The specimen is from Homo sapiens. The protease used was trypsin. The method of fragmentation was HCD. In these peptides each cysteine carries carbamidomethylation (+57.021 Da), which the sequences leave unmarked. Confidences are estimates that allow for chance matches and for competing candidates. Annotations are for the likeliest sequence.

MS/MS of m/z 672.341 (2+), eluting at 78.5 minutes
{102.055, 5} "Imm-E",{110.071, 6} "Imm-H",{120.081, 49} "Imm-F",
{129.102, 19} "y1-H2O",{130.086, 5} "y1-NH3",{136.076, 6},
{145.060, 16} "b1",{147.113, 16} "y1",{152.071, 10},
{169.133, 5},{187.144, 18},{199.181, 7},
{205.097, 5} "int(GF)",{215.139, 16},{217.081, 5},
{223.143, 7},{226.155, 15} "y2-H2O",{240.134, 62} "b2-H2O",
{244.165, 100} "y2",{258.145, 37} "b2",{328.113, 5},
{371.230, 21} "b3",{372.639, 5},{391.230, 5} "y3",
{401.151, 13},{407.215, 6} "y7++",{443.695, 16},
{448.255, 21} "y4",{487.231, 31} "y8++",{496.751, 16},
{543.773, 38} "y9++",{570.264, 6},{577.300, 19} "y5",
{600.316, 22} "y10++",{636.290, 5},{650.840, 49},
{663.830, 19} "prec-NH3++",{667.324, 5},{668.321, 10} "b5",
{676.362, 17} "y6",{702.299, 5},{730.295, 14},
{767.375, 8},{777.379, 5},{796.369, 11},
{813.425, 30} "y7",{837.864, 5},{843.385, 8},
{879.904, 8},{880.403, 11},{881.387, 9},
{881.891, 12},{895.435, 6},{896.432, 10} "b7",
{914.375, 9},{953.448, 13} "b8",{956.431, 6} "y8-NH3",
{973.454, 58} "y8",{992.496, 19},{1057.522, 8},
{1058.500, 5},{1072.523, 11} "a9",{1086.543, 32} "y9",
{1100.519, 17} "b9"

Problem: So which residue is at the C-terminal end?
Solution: K = lysine.

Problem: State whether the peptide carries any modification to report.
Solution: Yes. To report: carbamylation on the N-terminus.

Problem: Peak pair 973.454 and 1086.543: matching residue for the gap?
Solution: Peak-to-peak difference 113.089; matches leucine or isoleucine (L/I), residue mass 113.084.

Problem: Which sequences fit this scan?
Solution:
  (carb)-TIICHVEGFPK: 0.99

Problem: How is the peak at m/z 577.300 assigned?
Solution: m/z 577.300, ion y5, the last 5 residues (EGFPK), charge 1+.

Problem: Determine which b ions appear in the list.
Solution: b1, b2, b3, b5, b7, b8 and b9.